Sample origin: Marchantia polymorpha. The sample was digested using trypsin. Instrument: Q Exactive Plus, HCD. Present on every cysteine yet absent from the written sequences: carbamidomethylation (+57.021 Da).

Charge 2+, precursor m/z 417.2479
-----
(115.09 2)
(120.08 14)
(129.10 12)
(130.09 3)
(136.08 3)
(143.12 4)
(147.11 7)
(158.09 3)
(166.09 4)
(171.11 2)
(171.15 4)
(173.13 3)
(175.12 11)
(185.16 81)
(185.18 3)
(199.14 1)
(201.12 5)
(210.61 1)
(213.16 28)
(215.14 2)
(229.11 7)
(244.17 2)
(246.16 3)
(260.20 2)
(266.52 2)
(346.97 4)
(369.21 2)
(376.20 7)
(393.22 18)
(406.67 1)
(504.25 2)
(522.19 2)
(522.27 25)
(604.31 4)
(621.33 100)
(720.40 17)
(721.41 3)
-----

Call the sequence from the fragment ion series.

With m/z 417.2479 and charge 2+, the precursor has a neutral mass of 832.481 Da.

Reading the y ions from the C-terminus, with water plus a proton (19.018) as the start:
y1 175.12: +156.10 = R
y2 246.16: +71.04 = A
y3 393.22: +147.06 = F
y4 522.27: +129.05 = E
y5 621.33: +99.06 = V
y6 720.40: +99.07 = V
Beyond the last y ion, up to the whole peptide (MH+): 113.09 = L/I

LVVEFAR is the matched peptide, and its calculated mass is 832.481 Da. These steps cannot tell L from I.

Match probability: 99%
Explained peaks: immonium F 120.08, y1-NH3+ 158.09, int(VV-CO) 171.15, y1+ 175.12, a2+ 185.16, int(VV) 199.14, b2+ 213.16, y2+ 246.16, y3-NH3+ 376.20, y3+ 393.22, y4-H2O+ 504.25, y4+ 522.27, y5-NH3+ 604.31, y5+ 621.33, y6+ 720.40